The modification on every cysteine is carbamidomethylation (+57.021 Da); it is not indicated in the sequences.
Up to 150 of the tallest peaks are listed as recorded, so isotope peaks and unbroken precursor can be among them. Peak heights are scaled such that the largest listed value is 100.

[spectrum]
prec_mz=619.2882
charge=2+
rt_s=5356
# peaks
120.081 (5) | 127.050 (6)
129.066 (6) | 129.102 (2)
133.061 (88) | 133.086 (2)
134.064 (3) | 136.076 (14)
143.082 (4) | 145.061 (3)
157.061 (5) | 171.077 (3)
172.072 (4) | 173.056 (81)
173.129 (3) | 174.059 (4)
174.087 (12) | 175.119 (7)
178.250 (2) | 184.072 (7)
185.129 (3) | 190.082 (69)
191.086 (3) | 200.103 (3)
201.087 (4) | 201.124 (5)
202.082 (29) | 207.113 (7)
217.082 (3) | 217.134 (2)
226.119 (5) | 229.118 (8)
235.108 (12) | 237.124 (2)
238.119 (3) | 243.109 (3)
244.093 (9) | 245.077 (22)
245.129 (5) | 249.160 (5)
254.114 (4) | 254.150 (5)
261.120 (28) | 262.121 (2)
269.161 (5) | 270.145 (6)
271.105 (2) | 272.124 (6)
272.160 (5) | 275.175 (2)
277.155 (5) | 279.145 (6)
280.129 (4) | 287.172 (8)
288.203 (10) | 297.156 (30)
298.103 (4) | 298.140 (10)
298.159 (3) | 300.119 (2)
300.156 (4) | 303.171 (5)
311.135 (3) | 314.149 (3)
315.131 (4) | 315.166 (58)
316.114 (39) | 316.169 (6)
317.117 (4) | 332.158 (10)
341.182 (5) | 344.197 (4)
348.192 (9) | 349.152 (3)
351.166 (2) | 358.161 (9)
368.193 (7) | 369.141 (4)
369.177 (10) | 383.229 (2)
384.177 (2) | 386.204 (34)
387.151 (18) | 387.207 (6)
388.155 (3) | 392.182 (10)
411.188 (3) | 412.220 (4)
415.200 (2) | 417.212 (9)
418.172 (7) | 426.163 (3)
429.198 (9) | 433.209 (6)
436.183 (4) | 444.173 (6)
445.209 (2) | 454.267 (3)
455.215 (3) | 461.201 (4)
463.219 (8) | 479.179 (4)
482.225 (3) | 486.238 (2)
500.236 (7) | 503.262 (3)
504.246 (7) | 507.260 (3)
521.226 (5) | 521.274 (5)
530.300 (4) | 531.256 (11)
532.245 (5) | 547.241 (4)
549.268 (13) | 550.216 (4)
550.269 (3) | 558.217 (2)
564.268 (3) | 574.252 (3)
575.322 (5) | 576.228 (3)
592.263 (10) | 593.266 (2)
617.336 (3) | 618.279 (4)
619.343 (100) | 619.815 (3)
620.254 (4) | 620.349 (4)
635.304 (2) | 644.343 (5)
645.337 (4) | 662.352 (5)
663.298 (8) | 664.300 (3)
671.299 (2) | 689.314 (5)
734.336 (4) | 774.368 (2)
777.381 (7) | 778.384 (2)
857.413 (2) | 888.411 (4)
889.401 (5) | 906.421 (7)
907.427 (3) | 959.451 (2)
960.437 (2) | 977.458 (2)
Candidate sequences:
1) NSIAYLDEAAGN	confident
Elemental formula: C52H80N14O21
Precursor mass error: -0.3 ppm
Bond coverage: 10 of 11
Organism: Homo sapiens
Precursor neutral mass: 1236.562 Da
Order not shown by the fragments: N1-S2
Explained peaks:
129.07,AG internal
133.06,y1
134.06,y1 isotope
136.08,Imm-Y
143.08,AA internal
172.07,y2-H2O
173.06,y2-NH3
173.13,SI-CO internal
174.06,y2-NH3 isotope
174.09,a2
184.07,b2-H2O
185.13,IA internal
190.08,y2
191.09,y2 isotope
200.10,AAG internal
201.09,EA internal
201.12,SI internal
202.08,b2
207.11,AY-CO internal
217.08,DE-CO internal
229.12,LD internal
235.11,AY internal
243.11,y3-H2O
244.09,y3-NH3
245.08,DE internal
249.16,YL-CO internal
254.11,EAA-H2O internal
254.15,SIA-H2O internal
261.12,y3
262.12,y3 isotope
272.12,EAA internal
272.16,SIA internal
277.16,YL internal
287.17,a3
297.16,b3-H2O
298.10,DEA-H2O internal
298.14,b3-NH3
298.16,b3-H2O isotope
314.15,y4-H2O
315.13,y4-NH3
315.17,b3
316.11,DEA internal
316.17,b3 isotope
317.12,DEA internal isotope
332.16,y4
348.19,IAY internal
358.16,LDE internal
368.19,b4-H2O
369.18,b4-NH3
386.20,b4
387.15,DEAA internal
387.21,b4 isotope
388.16,DEAA internal isotope
392.18,YLD internal
429.20,LDEA internal
444.17,y5-NH3
461.20,y5
463.22,AYLD internal
521.23,YLDE internal
521.27,a5
531.26,b5-H2O
532.25,b5-NH3
549.27,b5
550.27,b5 isotope
558.22,y6-H2O
576.23,y6
644.34,b6-H2O
662.35,b6
671.30,y7-H2O
689.31,y7
777.38,b7
778.38,b7 isotope
888.41,b8-H2O
889.40,b8-NH3
906.42,b8
907.43,b8 isotope
959.45,b9-H2O
960.44,b9-NH3
977.46,b9

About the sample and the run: In terms of species, the sample is from Homo sapiens. Sample conditions: material: intervertebral disc; extract: 4M guanidine hydrochloride extract, tryptic peptides; fraction: high pH reversed-phase fraction 2. The proteins underwent trypsin digestion. Fragmentation by HCD; spectra measured on Orbitrap Fusion Lumos.